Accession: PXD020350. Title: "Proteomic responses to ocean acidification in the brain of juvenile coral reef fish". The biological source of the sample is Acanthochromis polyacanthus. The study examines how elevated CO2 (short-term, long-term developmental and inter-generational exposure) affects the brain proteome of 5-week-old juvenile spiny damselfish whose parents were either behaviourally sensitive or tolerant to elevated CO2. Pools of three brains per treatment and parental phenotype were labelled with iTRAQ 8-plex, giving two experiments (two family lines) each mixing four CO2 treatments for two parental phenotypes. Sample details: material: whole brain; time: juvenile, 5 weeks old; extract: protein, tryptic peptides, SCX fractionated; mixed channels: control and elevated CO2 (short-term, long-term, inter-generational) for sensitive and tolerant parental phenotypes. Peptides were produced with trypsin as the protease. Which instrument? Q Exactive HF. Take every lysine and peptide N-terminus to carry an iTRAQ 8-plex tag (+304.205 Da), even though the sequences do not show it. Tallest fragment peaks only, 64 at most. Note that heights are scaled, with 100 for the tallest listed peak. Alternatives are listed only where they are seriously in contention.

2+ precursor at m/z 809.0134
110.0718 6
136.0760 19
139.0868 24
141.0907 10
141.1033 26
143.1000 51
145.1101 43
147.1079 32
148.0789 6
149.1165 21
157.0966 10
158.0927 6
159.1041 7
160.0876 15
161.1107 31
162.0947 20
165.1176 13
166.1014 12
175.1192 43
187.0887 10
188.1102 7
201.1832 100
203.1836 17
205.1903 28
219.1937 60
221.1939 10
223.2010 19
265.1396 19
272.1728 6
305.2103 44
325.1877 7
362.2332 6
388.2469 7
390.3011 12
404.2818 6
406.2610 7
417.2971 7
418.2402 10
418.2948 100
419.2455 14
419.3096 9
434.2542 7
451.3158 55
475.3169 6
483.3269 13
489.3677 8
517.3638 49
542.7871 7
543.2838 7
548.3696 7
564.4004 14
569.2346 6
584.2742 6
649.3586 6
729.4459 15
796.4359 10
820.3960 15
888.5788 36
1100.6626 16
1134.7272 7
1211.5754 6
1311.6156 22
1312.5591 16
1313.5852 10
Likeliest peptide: IVPDPNIIK (firm, 99%)
Share of listed intensity explained: 29%; Cleavages seen: 5 of 8; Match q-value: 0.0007; Residues the ladder does not order: P3-D4, P5-I7
Annotation:
110.0718 6 unassigned
136.0760 19 unassigned
139.0868 24 unassigned
141.0907 10 unassigned
141.1033 26 unassigned
143.1000 51 unassigned
145.1101 43 unassigned
147.1079 32 unassigned
148.0789 6 unassigned
149.1165 21 unassigned
157.0966 10 unassigned
158.0927 6 unassigned
159.1041 7 unassigned
160.0876 15 unassigned
161.1107 31 unassigned
162.0947 20 unassigned
165.1176 13 unassigned
166.1014 12 unassigned
175.1192 43 unassigned
187.0887 10 unassigned
188.1102 7 unassigned
201.1832 100 unassigned
203.1836 17 unassigned
205.1903 28 unassigned
219.1937 60 unassigned
221.1939 10 unassigned
223.2010 19 unassigned
265.1396 19 unassigned
272.1728 6 unassigned
305.2103 44 tag ion
325.1877 7 internal-PNI
362.2332 6 unassigned
388.2469 7 unassigned
390.3011 12 a1
404.2818 6 unassigned
406.2610 7 unassigned
417.2971 7 unassigned
418.2402 10 unassigned
418.2948 100 b1
419.2455 14 unassigned
419.3096 9 unassigned
434.2542 7 unassigned
451.3158 55 y1
475.3169 6 unassigned
483.3269 13 unassigned
489.3677 8 a2
517.3638 49 b2
542.7871 7 unassigned
543.2838 7 unassigned
548.3696 7 unassigned
564.4004 14 y2
569.2346 6 unassigned
584.2742 6 unassigned
649.3586 6 unassigned
729.4459 15 b4
796.4359 10 unassigned
820.3960 15 unassigned
888.5788 36 y5
1100.6626 16 y7
1134.7272 7 unassigned
1211.5754 6 unassigned
1311.6156 22 unassigned
1312.5591 16 unassigned
1313.5852 10 unassigned